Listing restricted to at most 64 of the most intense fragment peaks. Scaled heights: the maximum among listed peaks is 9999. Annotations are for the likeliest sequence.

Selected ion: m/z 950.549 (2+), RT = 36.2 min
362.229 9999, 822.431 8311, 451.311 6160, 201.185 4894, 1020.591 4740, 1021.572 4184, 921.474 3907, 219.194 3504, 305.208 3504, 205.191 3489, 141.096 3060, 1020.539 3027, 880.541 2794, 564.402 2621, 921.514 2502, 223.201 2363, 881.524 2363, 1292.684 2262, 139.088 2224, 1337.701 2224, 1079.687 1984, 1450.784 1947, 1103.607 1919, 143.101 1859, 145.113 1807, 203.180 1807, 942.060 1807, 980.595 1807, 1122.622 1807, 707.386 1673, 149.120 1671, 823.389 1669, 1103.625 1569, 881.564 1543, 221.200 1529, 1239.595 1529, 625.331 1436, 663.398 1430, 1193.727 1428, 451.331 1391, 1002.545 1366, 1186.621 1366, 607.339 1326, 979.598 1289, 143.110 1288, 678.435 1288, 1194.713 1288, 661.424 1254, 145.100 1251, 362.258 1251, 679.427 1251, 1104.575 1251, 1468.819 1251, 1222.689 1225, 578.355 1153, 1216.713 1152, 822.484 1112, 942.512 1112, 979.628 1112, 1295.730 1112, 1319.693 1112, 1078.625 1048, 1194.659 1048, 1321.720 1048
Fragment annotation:
m/z 451.311: y1
m/z 564.402: y2
m/z 678.435: y3
m/z 880.541: y5
m/z 979.598: y6
m/z 1193.727: y8
m/z 362.229: b1
m/z 822.431: b5
m/z 921.514: b6
m/z 661.424: y3-NH3
m/z 1002.545: b7-H2O
m/z 1103.607: b8-H2O
m/z 1319.693: b10-NH3
m/z 578.355: a3
Proposed peptides:
- (+304.21)-GPFTDVVTTNLK(+304.21) [99%]
Formula: C72[13C]14H142N20[15N]2O25 | Monoisotopic mass: 1899.0927 Da | Explained intensity: 31% | Bond coverage: 8 of 11 | Order not shown by the fragments: P2-T4

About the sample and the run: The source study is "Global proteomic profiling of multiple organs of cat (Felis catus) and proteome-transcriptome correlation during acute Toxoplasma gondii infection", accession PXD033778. Sample source (organism): Felis catus. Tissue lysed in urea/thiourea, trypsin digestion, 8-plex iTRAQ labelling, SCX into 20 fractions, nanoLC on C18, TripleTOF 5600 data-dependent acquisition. Conditions of this sample: time: 7 days post-infection. The sample was digested using trypsin. MS instrument: TripleTOF 5600.